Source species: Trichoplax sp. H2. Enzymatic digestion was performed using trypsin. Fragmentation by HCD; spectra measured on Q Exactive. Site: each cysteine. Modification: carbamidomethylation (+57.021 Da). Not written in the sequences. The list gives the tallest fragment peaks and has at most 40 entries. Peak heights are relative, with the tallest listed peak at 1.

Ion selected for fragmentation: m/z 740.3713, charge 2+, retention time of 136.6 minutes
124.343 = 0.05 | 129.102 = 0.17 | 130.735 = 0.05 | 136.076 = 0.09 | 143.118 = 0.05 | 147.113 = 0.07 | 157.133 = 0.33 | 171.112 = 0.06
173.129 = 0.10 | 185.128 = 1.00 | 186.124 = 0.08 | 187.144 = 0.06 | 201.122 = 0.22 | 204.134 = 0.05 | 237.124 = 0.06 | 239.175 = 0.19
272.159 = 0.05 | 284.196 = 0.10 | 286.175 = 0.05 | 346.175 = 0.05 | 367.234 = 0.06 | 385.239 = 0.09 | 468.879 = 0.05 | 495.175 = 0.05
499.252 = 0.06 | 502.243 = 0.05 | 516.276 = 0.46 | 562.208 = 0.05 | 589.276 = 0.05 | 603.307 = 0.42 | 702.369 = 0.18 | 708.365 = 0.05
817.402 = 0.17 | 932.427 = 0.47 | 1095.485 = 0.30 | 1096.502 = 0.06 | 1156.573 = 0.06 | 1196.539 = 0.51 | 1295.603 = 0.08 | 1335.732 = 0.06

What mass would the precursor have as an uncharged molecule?
Mass (neutral) 1478.728 Da, computed as (m/z − 1.00728) × 2.

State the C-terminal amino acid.
Lysine [K].

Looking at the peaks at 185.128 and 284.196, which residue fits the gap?
Gap of 99.068 observed, consistent with residue mass 99.068 for valine (V).

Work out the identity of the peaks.
147.113 -> y1 +K, 204.134 -> y2 +G, 516.276 -> y5 +PNT, 603.307 -> y6 +S, 702.369 -> y7 +V, 817.402 -> y8 +D, 932.427 -> y9 +D, 1095.485 -> y10 +Y, 1196.539 -> y11 +T, 1295.603 -> y12 +V, 185.128 -> b2 +IA, 284.196 -> b3 +V, 385.239 -> b4 +T, 129.102 -> y1-H2O, 186.124 -> y2-H2O, 499.252 -> y5-NH3, 367.234 -> b4-H2O, 157.133 -> a2, 143.118 -> int AV-CO, 171.112 -> int AV, 173.129 -> int VT-CO, 201.122 -> int VT, 272.159 -> int AVT, 136.076 -> Y immonium

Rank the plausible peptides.
IAVTYDDVSPNTGK
Match probability: 0.99
Close rivals: none in contention

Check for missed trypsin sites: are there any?
No site was missed.

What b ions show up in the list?
b2, b3 and b4.

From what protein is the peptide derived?
Regucalcin (TRIADDRAFT_54463, B3RS39, Trichoplax adhaerens), residues 224 to 237.

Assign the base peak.
The m/z 185.128 peak is b2, meaning the first 2 residues (IA), charge 1+.